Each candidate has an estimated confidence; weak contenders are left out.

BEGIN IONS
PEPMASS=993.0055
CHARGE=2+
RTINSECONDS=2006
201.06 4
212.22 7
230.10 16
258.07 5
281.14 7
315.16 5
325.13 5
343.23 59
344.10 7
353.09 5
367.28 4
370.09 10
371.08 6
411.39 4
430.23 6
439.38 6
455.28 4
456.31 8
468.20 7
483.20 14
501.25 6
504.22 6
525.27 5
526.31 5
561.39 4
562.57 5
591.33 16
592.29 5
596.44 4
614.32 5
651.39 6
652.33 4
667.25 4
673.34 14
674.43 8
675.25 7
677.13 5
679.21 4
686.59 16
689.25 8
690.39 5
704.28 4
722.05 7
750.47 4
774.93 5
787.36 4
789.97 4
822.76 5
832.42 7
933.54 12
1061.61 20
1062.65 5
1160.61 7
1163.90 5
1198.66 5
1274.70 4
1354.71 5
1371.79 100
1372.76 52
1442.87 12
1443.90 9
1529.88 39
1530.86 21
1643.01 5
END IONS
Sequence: NDLISAPNVQTQISGNSAR - almost certain
Mods: none | Monoisotopic mass: 1983.9974 Da | Bonds covered: 13 of 18 | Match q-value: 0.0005 | Species: Ruminiclostridium cellulolyticum | Precursor neutral mass: 1983.996 Da | Specificity: one end was not made by the enzyme
Fragment annotation: 212.22 [b2-H2O], 230.10 [b2], 325.13 [b3-H2O], 343.23 [b3], 430.23 [y4-NH3], 439.38 [b4-NH3], 456.31 [b4], 504.22 [y5], 525.27 [b5-H2O], 526.31 [b5-NH3], 591.33 [y6], 592.29 [y6 13C], 596.44 [b6-H2O], 614.32 [b6], 686.59 [y13²⁺], 704.28 [y7], 722.05 [y14²⁺], 832.42 [y8], 933.54 [y9], 1061.61 [y10], 1062.65 [y10 13C], 1160.61 [y11], 1274.70 [y12], 1354.71 [y13-NH3], 1371.79 [y13], 1372.76 [y13 13C], 1442.87 [y14], 1443.90 [y14 13C], 1529.88 [y15], 1530.86 [y15 13C], 1643.01 [y16]

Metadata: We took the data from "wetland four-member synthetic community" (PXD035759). Sample details: organism: Ruminiclostridium cellulolyticum + Desulfovibrio vulgaris + Methanospirillum hungatei + Methanosaeta concilii; strain: H10 + Hildenborough + JF-1 + GP6; material: cells (quad-culture cell pellet); medium: modified VM medium with 10 g/L cellulose. Proteins were digested with trypsin. How were the spectra acquired? On LTQ Orbitrap Elite, using HCD. Expect fragment mass errors of up to 0.5 m/z.